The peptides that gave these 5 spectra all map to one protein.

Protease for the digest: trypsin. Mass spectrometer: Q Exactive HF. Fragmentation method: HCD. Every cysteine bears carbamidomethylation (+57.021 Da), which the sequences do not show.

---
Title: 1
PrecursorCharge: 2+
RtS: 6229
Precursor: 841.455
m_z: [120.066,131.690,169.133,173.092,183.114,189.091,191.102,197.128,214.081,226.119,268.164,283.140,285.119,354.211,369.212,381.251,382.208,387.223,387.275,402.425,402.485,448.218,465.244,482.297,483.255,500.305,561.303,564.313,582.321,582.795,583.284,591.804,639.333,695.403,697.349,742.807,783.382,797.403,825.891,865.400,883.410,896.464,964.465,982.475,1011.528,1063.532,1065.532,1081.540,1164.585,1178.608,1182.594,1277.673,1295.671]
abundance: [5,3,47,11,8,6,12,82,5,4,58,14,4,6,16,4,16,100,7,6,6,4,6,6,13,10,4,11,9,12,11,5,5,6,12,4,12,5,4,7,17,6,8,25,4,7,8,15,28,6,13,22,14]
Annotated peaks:
120.066,y1
169.133,int. PV-28
173.092,y2-18
191.102,y2
197.128,int. PV
226.119,int. PQ
268.164,int. PVA
283.140,b3
354.211,a4
369.212,y4-18
381.251,int. LPVA
382.208,b4
387.223,y4
465.244,b5-18
482.297,y5-18
483.255,b5
500.305,y5
564.313,b6-18
582.321,b6
697.349,b7
865.400,b9-18
883.410,b9
964.465,b10-18
982.475,b10
1063.532,b11-18
1081.540,b11
1164.585,b12-18
1182.594,b12
1277.673,b13-18
1295.671,b13
Suggested sequence: GPQVTVDGEVVTLPVAT
Posterior probability: 0.99

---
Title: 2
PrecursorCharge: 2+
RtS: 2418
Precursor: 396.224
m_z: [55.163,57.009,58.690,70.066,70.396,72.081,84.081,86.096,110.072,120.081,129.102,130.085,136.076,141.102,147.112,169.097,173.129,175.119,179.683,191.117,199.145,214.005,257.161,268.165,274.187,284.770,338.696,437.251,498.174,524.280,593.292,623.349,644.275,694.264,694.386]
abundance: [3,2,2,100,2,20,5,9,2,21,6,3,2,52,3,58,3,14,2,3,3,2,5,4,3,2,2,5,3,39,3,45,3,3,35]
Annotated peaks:
70.066,P immonium
72.081,V immonium
136.076,Y immonium
141.102,a2
169.097,b2
175.119,y1
257.161,y2-17
268.165,b3
274.187,y2
437.251,y3
524.280,y4
623.349,y5
694.386,y6
Suggested sequence: PAVSYVR
Posterior probability: 0.99

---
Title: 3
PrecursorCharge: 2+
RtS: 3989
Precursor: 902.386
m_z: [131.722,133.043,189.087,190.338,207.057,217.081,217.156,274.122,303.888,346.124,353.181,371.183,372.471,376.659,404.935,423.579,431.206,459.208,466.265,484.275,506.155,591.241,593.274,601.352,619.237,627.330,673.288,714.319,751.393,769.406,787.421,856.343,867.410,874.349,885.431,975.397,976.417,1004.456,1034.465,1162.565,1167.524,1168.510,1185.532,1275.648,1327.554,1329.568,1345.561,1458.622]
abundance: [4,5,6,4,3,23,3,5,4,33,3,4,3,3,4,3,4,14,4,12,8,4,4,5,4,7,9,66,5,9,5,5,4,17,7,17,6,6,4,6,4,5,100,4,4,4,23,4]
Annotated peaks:
133.043,C(cam) immonium
189.087,a2
217.081,b2
274.122,int. LC
346.124,b3
459.208,b4
591.241,a5
593.274,y10^2
619.237,b5
673.288,y11^2
714.319,y6
856.343,y7-18
874.349,y7
975.397,y8
1167.524,y10-18
1168.510,y10-17
1185.532,y10
1327.554,y11-18
1345.561,y11
Suggested sequence: SEELCPLTCPPNSHY
Posterior probability: 0.99

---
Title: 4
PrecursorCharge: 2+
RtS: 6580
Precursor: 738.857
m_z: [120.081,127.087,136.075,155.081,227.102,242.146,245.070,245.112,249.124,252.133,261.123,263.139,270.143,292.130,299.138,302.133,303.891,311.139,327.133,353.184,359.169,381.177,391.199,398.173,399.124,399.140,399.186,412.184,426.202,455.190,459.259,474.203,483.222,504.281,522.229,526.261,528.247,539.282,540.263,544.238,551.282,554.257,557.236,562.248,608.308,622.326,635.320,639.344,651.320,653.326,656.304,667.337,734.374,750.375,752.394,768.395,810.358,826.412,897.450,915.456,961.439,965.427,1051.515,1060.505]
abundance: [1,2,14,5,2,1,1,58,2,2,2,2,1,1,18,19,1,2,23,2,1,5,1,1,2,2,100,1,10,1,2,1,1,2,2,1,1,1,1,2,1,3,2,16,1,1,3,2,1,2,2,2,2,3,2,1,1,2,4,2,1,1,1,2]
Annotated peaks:
120.081,F immonium
127.087,int. PG-28
136.075,Y immonium
155.081,int. PG
227.102,y2-18
242.146,int. LGA
245.112,y2
249.124,int. TF
252.133,int. PGP
261.123,int. YP
263.139,int. YV
299.138,a2
302.133,y3
311.139,int. FY
327.133,b2
381.177,y4-18
399.186,y4
412.184,int. TFY
426.202,b3
483.222,int. ATFY
539.282,b4
544.238,y5-18
562.248,y5
639.344,a6
667.337,b6
750.375,b7-18
768.395,b7
810.358,y7
897.450,b8-18
915.456,b8
1051.515,y10
1060.505,b9-18
Suggested sequence: YYVLGATFYPGPE
Posterior probability: 0.99

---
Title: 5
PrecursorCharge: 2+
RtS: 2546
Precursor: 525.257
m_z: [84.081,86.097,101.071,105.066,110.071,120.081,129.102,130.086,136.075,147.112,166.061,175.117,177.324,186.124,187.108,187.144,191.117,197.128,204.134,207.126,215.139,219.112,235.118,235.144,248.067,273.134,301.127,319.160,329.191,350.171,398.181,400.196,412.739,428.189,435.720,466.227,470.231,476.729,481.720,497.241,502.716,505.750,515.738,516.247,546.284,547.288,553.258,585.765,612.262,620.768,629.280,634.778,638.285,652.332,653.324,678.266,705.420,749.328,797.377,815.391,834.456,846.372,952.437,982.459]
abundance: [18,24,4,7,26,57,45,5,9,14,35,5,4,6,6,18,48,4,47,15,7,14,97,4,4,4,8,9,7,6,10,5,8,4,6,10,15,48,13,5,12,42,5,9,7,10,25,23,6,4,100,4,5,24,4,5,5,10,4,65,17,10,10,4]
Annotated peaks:
84.081,K-17 immonium
110.071,H immonium
120.081,F immonium
129.102,y1-18
130.086,y1-17
136.075,Y immonium
147.112,y1
186.124,y2-18
187.108,y2-17
204.134,y2
207.126,a2
235.118,b2
273.134,int. HY-28
301.127,int. HY
319.160,y3
350.171,int. YVS
398.181,b3
400.196,int. HYV
466.227,y4
476.729,y8^2
497.241,int. YVSF
516.247,parent-18^2
553.258,y5
652.332,y6
797.377,y7-18
815.391,y7
846.372,b7
Suggested sequence: PHYVSFDGK
Posterior probability: 0.99

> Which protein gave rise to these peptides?
Mucin-2 (Fcgbp, E9Q9C6, Mus musculus).